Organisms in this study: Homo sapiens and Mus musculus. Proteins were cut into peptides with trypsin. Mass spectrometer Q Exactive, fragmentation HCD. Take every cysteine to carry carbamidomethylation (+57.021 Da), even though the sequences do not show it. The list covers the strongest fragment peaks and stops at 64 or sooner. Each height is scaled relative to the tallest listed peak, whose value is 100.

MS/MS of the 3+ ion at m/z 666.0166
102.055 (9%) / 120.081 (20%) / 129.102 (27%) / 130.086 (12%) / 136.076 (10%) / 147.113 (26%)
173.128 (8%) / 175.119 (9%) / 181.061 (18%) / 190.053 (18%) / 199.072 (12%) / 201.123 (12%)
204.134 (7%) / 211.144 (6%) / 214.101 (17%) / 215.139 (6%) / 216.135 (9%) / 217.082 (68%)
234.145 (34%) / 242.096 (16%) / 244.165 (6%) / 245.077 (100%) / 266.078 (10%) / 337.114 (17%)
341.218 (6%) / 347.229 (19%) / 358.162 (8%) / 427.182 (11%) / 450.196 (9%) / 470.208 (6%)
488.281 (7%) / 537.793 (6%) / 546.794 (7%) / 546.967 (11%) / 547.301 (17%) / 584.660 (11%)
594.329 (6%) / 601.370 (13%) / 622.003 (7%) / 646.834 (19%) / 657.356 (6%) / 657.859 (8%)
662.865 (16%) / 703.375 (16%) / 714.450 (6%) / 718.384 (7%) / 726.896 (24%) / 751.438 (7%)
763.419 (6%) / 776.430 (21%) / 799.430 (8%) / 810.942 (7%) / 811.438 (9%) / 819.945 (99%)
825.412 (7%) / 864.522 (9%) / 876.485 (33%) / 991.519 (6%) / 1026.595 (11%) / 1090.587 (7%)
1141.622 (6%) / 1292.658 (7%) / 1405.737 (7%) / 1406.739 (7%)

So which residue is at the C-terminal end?
That is lysine (K).

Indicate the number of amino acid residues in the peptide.
Peptide length = 17 residues.

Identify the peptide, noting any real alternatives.
DEISVQHIREELAELSK
Match confidence: high

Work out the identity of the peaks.
102.055 is E immonium | 129.102 is y1-H2O | 130.086 is y1-NH3 | 147.113 is y1 | 173.128 is int. IS-CO | 201.123 is int. IS | 216.135 is y2-H2O | 217.082 is a2 | 234.145 is y2 | 245.077 is b2 | 347.229 is y3 | 358.162 is b3 | 427.182 is b4-H2O | 537.793 is y9++ | 546.967 is y14+++ | 547.301 is y14+++ isotope | 584.660 is y15+++ | 594.329 is y10++ | 662.865 is y11++ | 718.384 is y12-NH3++ | 726.896 is y12++ | 776.430 is y13++ | 810.942 is y14-H2O++ | 811.438 is y14-NH3++ | 819.945 is y14++ | 825.412 is b14++ | 876.485 is y15++